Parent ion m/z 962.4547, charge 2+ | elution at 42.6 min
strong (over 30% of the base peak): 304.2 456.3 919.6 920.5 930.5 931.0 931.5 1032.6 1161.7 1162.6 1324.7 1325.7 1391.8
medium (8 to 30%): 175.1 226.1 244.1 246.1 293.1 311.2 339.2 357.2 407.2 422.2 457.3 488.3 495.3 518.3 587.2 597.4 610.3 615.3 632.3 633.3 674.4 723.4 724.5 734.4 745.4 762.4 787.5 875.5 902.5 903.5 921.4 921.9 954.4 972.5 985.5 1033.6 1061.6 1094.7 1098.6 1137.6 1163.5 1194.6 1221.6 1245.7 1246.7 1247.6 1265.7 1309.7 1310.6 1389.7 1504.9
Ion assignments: 175.1 -> y1 +R, 304.2 -> y2 +E, 518.3 -> y4 +VD, 674.4 -> y6 +GV, 787.5 -> y7 +L, 902.5 -> y8 +D, 1162.6 -> y10 +LM[+15.9949], 1309.7 -> y11 +F, 615.3 -> b6, 762.4 -> b7 +F, 875.5 -> b8 +L, 1137.6 -> b10 +M[+15.9949]D, 597.4 -> b6-H2O, 587.2 -> a6, 734.4 -> a7, 903.5 -> y8 isotope, 1163.5 -> y10 isotope
Best match: STTMGHFLM[+15.9949]DLGVVDER, 99%
Matched intensity: 24%; Bond coverage: 9 of 16; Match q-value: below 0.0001; Source protein: Elongation factor 1-alpha (tuf, A9A3J8); Residues: 20-36; Order taken from the database: S1-H6, G12-V13, V14-D15

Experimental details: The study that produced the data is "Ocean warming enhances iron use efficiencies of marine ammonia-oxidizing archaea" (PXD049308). The sample was taken from Nitrosopumilus maritimus SCM1. Sample conditions: strain: SCM1; material: whole cells; medium: trace metal clean medium with 1 mM ammonia. Proteolytic enzyme: trypsin. MS/MS acquired on Orbitrap Fusion. The fragment scans are low resolution (about ±0.5 m/z).